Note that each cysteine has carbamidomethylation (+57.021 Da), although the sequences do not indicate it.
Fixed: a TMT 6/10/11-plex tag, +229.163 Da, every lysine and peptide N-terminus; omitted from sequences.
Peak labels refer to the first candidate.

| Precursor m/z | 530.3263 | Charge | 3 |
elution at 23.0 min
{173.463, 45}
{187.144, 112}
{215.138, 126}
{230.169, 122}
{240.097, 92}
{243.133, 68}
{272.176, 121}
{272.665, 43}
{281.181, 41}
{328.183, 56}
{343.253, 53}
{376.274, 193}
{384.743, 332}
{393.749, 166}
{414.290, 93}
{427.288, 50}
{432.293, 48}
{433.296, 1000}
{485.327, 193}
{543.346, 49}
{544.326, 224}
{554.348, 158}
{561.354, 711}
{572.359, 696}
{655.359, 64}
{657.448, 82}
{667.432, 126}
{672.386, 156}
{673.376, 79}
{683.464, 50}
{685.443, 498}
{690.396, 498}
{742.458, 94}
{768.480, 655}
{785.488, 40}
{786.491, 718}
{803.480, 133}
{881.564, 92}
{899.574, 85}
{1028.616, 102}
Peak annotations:
376.274	y1 +K
433.296	y2 +G
561.354	y3 +Q
281.181	y3++
690.396	y4 +E
803.480	y5 +L
343.253	b1 +L
414.290	b2 +A
485.327	b3 +A
572.359	b4 +S
685.443	b5 +I
786.491	b6 +T
899.574	b7 +L
1028.616	b8 +E
543.346	y3-H2O
544.326	y3-NH3
272.665	y3-NH3++
672.386	y4-H2O
673.376	y4-NH3
554.348	b4-H2O
667.432	b5-H2O
768.480	b6-H2O
881.564	b7-H2O
657.448	a5
187.144	int(IT-CO)
215.138	int(IT)
243.133	int(LE)
230.169	cleaved tag
Possible peptides:
- LAASITLEQGK (very high, 99%)
PTMs: only the fixed ones
Calculated monoisotopic mass: 1587.9602 Da
Error: -1.9 ppm
Bonds covered: 10 of 10
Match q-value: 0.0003
Protein match: methylmalonate-semialdehyde dehydrogenase (CoA acylating) (CTHT_0053600, G0SBH5)
Residues: 173-183
Protein's organism: Chaetomium thermophilum
Neutral mass: 1587.957 Da

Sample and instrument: The sample comes from Thermochaetoides thermophila. The digestion used trypsin. Instrument used: Q Exactive Plus. Fragmentation used: HCD.